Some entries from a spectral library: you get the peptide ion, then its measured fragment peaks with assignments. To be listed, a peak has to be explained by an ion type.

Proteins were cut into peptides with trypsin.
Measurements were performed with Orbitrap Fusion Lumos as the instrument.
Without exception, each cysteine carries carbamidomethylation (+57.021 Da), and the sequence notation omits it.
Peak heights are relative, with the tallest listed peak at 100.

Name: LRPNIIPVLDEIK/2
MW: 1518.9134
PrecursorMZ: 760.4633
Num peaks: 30
102.054 9 immonium E
129.102 27 y1-H2O
130.086 20 y1-NH3
147.113 47 y1
183.148 17 int IP-CO
211.144 12 int IP
253.165 25 b2-NH3
260.196 42 y2
270.192 14 b2
325.186 8 int PNI
358.163 9 int LDE
371.228 12 y3-H2O
389.239 10 y3
402.756 19 b7(2+)
425.237 31 int PVLD
554.283 15 int PVLDE
594.372 18 b5
617.350 9 y5
679.462 17 a6
707.455 87 b6
813.466 42 y7
875.582 10 a8
903.576 39 b8
1016.662 18 b9
1131.684 78 b10
1232.728 19 y11-H2O
1250.739 16 y11
1260.728 100 b11
1345.821 15 a12
1373.808 16 b12
Est. probability: 99%

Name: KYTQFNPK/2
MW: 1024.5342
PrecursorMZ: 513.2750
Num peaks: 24
101.071 5 immonium Q
101.107 5 a1
120.080 6 immonium F
129.102 98 y1-H2O
130.086 4 y1-NH3
136.075 16 immonium Y
147.112 11 y1
226.155 15 y2-H2O
230.113 15 int TQ
244.165 49 y2
275.139 8 b2-NH3
292.166 10 b2
341.182 7 y3-NH3
358.208 14 y3
377.184 4 int TQF
390.176 6 int QFN
491.227 9 int TQFN
505.271 22 y4
633.331 11 y5
734.383 100 y6
765.360 12 b6-NH3
782.382 11 b6
879.434 12 b7
897.444 83 y7
Est. probability: 99%

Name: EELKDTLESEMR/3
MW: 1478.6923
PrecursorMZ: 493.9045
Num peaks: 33
102.055 28 a1
104.053 4 immonium M
175.119 27 y1
189.087 5 int DT-CO
199.072 5 int DT-H2O
215.139 5 int TL
217.081 8 int DT
231.097 8 a2
241.081 11 b2-H2O
242.186 9 int LK
259.092 7 b2
261.621 6 y4(2+)
289.132 10 y2-NH3
306.158 56 y2
327.166 6 int KDT-H2O
345.176 4 int KDT
354.166 4 b3-H2O
417.188 7 y3-H2O
435.201 14 y3
458.261 8 int LKDT
505.212 4 y4-NH3
522.233 99 y4
554.772 6 y9(2+)
597.288 26 b5-H2O
611.305 3 y10(2+)
633.266 42 y5-H2O
651.274 100 y5
698.334 59 b6-H2O
716.345 6 b6
764.357 6 y6
811.419 8 b7-H2O
865.398 4 y7
980.431 14 y8
Est. probability: 99%

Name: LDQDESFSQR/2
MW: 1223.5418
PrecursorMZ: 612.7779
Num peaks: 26
101.071 21 immonium Q
102.055 5 immonium E
120.080 5 immonium F
175.118 22 y1
199.071 4 int ES-H2O
201.123 23 a2
216.097 5 int SQ
217.082 5 int ES
229.117 19 b2
244.093 26 int DQ
286.152 6 y2-NH3
303.177 12 y2
357.178 5 b3
373.135 4 int QDE
373.182 7 y3-NH3
390.208 36 y3
472.199 5 b4
537.276 34 y4
624.308 90 y5
735.337 13 y6-H2O
753.351 69 y6
868.378 100 y7
978.424 58 y8-H2O
979.414 35 y8-NH3
996.436 49 y8
1111.466 61 y9
Est. probability: 99%

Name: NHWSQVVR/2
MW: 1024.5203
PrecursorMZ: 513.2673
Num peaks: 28
101.071 1 immonium Q
110.071 16 immonium H
158.092 2 y1-NH3
159.091 5 immonium W
175.119 17 y1
224.115 8 a2
234.098 1 b2-H2O
235.082 42 b2-NH3
252.109 48 b2
257.162 3 y2-NH3
274.187 3 y2
296.150 2 int HW-CO
324.146 2 int HW
373.253 2 y3
402.174 2 int WSQ
420.179 2 b3-H2O
421.162 3 b3-NH3
438.185 7 b3
447.243 2 y7-H2O(2+)
447.748 2 y7-H2O(2+) 13C
501.245 2 int WSQV
501.316 4 y4
570.339 2 y5-H2O
588.345 59 y5
757.399 6 y6-NH3
774.424 100 y6
911.483 24 y7
1025.527 13 p
Est. probability: 99%

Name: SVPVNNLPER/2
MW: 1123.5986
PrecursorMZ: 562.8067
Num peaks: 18
159.112 26 a2
169.133 28 int VP-CO
175.119 5 y1
187.107 5 b2
197.128 13 int VP
229.093 1 int NN
311.171 4 int PVN
384.186 3 y3-NH3
401.213 19 y3
425.215 5 int PVNN
514.297 6 y4
538.298 4 int PVNNL
628.340 10 y5
725.358 4 y6-NH3
742.382 60 y6
841.451 20 y7
921.475 8 y8-NH3
938.503 100 y8
Est. probability: 99%